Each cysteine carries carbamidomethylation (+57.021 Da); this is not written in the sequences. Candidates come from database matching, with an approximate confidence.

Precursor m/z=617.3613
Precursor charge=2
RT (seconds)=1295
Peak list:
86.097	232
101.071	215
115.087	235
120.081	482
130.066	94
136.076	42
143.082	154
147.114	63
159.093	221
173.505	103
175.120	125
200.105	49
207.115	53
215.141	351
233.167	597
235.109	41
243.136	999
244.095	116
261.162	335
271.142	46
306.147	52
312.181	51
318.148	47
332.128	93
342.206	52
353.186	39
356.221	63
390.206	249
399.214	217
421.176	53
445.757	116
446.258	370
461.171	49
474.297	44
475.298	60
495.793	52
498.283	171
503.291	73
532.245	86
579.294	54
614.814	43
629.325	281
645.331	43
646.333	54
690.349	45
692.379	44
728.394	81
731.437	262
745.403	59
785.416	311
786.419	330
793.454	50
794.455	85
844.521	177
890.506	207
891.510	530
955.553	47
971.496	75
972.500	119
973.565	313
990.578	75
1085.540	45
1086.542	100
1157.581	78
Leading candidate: FLEILPSSVTK 0.90
Precursor error: +5.2 ppm; Intensity explained: 30%; Cleavages seen: 4 of 10; Source protein: Sulfite reductase [NADPH] subunit beta (MET5, P47169); Position in protein: 239-249; Taxon: Saccharomyces cerevisiae; Residues the ladder does not order: F1-L2, L5-T10
Explained peaks: [(233.167, "a2"), (120.081, "F immonium"), (261.162, "b2"), (973.565, "y9"), (731.437, "y7"), (390.206, "b3"), (86.097, "L/I immonium"), (844.521, "y8"), (503.291, "b4"), (147.114, "y1"), (356.221, "int. LEI"), (475.298, "a4"), (955.553, "y9-H2O")]

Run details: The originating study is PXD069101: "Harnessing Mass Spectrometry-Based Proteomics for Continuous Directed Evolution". The sample under study is from Saccharomyces cerevisiae. For digestion, trypsin was used. Spectra were acquired by HCD fragmentation.